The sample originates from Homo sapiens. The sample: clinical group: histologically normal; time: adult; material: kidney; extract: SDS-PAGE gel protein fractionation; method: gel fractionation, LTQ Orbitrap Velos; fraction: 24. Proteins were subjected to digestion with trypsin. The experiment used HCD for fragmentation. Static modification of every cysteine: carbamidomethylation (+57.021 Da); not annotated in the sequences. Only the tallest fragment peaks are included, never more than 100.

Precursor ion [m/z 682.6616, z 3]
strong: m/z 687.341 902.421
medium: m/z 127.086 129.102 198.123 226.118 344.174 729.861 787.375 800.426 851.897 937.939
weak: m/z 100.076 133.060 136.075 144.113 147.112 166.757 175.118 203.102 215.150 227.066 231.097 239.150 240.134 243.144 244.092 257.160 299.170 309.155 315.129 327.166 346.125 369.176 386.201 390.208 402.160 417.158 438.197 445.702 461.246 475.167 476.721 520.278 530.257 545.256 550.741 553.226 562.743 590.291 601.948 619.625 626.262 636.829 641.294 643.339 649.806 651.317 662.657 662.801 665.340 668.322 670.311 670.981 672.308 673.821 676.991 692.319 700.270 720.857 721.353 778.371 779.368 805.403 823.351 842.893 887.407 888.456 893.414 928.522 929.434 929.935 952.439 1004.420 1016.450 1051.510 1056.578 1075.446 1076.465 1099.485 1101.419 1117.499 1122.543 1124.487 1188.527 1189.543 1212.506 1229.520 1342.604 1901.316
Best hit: (carb)-KATEDEGSEQKIPEATNR
Confidence: confident, 99%
Other contenders: -
PTMs: carbamylation on the N-terminus
Theoretical neutral mass: 2044.9661 Da
Precursor mass error: -1.5 ppm
Bonds covered: 15 of 17
Protein: Antithrombin-III (SERPINC1, P01008)
Neutral mass: 2044.963 Da
Stretches of unproven order: S8-E9, T16-N17
Fragment assignments: 144.113 -> a1, 175.118 -> y1, 203.102 -> TE-CO internal, 215.150 -> a2, 226.118 -> b2-NH3, 231.097 -> TE internal, 243.144 -> b2, 257.160 -> QK internal, 327.166 -> b3-NH3, 344.174 -> y6++, 346.125 -> TED internal, 386.201 -> EQK internal, 390.208 -> y3, 402.160 -> GSEQ internal, 417.158 -> ATED internal, 461.246 -> y4, 475.167 -> TEDE internal, 520.278 -> y9-NH3++, 590.291 -> y5, 601.948 -> y16+++, 636.829 -> y11++, 665.340 -> y12++, 670.311 -> y6-NH3, 676.991 -> precursor-NH3+++, 687.341 -> y6, 720.857 -> y13-H2O++, 721.353 -> y13-NH3++, 729.861 -> y13++, 778.371 -> y14-H2O++, 787.375 -> y14++, 800.426 -> y7, 842.893 -> y15-H2O++, 851.897 -> y15++, 893.414 -> y16-H2O++, 902.421 -> y16++, 928.522 -> y8, 937.939 -> y17++, 1056.578 -> y9, 1229.520 -> b11-NH3, 1342.604 -> b12-NH3